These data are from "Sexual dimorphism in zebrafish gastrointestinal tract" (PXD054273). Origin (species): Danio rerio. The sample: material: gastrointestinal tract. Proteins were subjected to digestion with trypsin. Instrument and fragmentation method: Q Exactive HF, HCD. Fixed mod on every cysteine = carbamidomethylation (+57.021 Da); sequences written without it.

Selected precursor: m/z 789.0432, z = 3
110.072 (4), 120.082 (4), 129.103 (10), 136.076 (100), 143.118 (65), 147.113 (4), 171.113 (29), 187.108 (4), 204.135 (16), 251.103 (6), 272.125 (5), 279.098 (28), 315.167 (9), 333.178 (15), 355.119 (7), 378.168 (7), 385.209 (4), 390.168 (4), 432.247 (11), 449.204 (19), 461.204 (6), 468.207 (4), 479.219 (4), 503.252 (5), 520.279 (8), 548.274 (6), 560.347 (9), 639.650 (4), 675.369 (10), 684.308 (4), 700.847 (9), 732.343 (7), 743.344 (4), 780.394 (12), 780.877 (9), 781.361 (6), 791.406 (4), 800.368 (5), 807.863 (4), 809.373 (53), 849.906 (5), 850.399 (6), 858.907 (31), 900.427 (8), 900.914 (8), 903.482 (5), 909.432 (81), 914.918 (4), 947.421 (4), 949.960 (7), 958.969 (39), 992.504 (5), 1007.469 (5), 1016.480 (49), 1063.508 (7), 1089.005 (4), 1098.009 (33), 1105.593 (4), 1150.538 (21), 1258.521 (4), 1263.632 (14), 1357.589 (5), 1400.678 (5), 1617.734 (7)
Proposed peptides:
1. GLYDVTVGCHLSCLDDKVEGK (prob. 99%)
Theoretical neutral mass: 2364.1090 Da | Precursor mass error: -0.5 ppm | Intensity explained: 89% | Bonds covered: 17 of 20 | From protein: Tripeptidyl-peptidase 1 (tpp1, F8W2M8) | Residues: 509-529 | Observed mass: 2364.108 Da | Residues whose order the peaks leave open: G1-L2, G8-C9, L14-D15
Assigned peaks:
* 136.08 = immonium Y
* 909.43 = y(16)(2+)
* 143.12 = a(2)
* 809.37 = y(14)(2+)
* 1016.48 = y(18)(2+)
* 958.97 = y(17)(2+)
* 1098.01 = y(19)(2+)
* 858.91 = y(15)(2+)
* 171.11 = b(2)
* 279.10 = internal YD
* 1150.54 = y(10)
* 449.20 = b(4)
* 204.14 = y(2)
* 333.18 = y(3)
* 1263.63 = y(11)
* 432.25 = y(4)
* 675.37 = y(6)
* 129.10 = y(1)-18
* 315.17 = y(3)-18
* 700.85 = y(12)(2+)
* 560.35 = y(5)
* 520.28 = a(5)
* 900.91 = y(16)-17(2+)
* 900.43 = y(16)-18(2+)
* 732.34 = y(19)(3+)
* 1063.51 = y(9)
* 949.96 = y(17)-18(2+)
* 355.12 = internal GCH
* 378.17 = internal YDV
* 1617.73 = y(14)
* 548.27 = b(5)
* 850.40 = y(15)-17(2+)
* 251.10 = internal YD-28
* 800.37 = y(14)-18(2+)
* 1400.68 = y(12)
* 903.48 = y(8)
* 849.91 = y(15)-18(2+)
* 1007.47 = y(18)-18(2+)
* 479.22 = internal YDVT
* 1089.01 = y(19)-18(2+)
* 110.07 = immonium H
* 187.11 = y(2)-17
* 468.21 = internal GCHL
* 147.11 = y(1)
* 947.42 = b(9)-18